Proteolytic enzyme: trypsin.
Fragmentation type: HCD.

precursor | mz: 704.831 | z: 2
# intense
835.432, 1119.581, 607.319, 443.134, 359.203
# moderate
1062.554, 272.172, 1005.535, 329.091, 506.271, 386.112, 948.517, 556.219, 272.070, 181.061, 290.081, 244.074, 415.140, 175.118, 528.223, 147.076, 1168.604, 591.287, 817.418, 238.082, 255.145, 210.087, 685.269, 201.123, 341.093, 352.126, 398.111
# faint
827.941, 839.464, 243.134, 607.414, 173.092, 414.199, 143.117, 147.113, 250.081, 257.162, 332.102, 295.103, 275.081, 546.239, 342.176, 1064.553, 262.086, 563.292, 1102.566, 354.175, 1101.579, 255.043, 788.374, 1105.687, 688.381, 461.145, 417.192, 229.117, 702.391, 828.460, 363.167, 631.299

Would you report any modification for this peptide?
Yes, this peptide carries carbamidomethylation on C2.

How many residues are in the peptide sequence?
The peptide has 13 residues.

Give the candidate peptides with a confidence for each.
- EC(cam)GGGLEVTFSPR (0.99)

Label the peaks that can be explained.
175.118,y1
201.123,int(VT)
229.117,int(EV)
243.134,int(LE)
255.145,y2-NH3
262.086,a2
272.070,b2-H2O
272.172,y2
275.081,int(C(cam)GG)
290.081,b2
329.091,b3-H2O
332.102,int(C(cam)GGG)
342.176,y3-NH3
359.203,y3
386.112,b4-H2O
443.134,b5-H2O
461.145,b5
506.271,y4
556.219,b6-H2O
607.319,y5
631.299,y12-H2O^2+
688.381,y6-H2O
817.418,y7-H2O
835.432,y7
948.517,y8
1005.535,y9
1062.554,y10
1119.581,y11

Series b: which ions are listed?
b2 and b5.